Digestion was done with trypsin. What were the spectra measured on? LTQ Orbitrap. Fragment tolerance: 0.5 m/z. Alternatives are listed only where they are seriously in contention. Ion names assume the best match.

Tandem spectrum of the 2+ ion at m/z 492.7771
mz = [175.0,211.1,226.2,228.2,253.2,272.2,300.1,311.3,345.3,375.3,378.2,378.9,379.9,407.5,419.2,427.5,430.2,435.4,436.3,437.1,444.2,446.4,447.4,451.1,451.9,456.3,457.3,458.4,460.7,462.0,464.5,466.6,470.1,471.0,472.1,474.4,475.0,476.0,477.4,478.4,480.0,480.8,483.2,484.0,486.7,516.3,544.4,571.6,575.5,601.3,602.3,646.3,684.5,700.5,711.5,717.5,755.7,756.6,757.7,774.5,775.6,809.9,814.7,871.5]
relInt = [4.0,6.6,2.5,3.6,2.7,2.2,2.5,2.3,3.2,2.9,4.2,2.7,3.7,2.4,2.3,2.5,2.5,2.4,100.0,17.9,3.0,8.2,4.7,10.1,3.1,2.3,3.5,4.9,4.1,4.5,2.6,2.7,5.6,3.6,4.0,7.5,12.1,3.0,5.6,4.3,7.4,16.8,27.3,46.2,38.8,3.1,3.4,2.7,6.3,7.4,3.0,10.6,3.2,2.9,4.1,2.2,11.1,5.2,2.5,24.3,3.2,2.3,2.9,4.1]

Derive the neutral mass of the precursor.
Taking the proton mass 1.00728 off the m/z and then multiplying by 2 gives 983.540 Da.

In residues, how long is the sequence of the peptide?
Residue count: 10.

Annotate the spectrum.
y3 375.3; y4 446.4; y5 575.5; y6 646.3; y7 717.5; y8 774.5; y9 871.5; y9^2 436.3; b2 211.1; a4 311.3; precursor-18^2 484.0; y8 13C 775.6

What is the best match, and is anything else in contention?
IPGAAEASIR (0.99)

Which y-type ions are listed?
y3, y4, y5, y6, y7, y8 and y9.

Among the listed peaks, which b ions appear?
b2.

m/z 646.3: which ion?
m/z: 646.3 | Ion: y6 | Description: the last 6 residues (AEASIR), charge 1+

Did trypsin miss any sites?
None.